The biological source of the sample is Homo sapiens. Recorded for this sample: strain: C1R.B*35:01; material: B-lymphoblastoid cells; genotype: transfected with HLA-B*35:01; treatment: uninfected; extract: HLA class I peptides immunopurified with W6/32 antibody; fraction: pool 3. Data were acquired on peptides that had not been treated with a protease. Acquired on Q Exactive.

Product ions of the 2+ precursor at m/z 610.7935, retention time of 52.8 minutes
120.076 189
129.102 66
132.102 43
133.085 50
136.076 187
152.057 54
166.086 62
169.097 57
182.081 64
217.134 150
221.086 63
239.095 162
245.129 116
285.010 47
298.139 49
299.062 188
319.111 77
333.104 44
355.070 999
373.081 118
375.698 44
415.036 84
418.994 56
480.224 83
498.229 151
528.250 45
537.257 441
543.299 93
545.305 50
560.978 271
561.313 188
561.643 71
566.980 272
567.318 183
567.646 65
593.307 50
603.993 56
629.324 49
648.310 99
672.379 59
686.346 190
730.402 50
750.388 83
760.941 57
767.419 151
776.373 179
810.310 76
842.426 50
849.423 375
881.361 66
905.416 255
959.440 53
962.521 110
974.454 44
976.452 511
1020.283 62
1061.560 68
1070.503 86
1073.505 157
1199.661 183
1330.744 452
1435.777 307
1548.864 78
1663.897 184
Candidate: FPAEQYYRF (99%)
Modified residues: none
Formula: C60H77N13O15
Theoretical neutral mass: 1219.5662 Da
Precursor error: +5.1 ppm
Intensity explained: 25%
Bond coverage: 6 of 8
Source protein: Translin (TSN, Q15631)
Position in protein: 79-87
Measured neutral mass: 1219.572 Da
Stretches of unproven order: Y6-R8
Marked peaks: y1 166.086, y4 648.310, y5 776.373, y6 905.416, y7 976.452, y8 1073.505, y8^2+ 537.257, b2 245.129, b8^2+ 528.250, a2 217.134, int PAE 298.139, imm. Y 136.076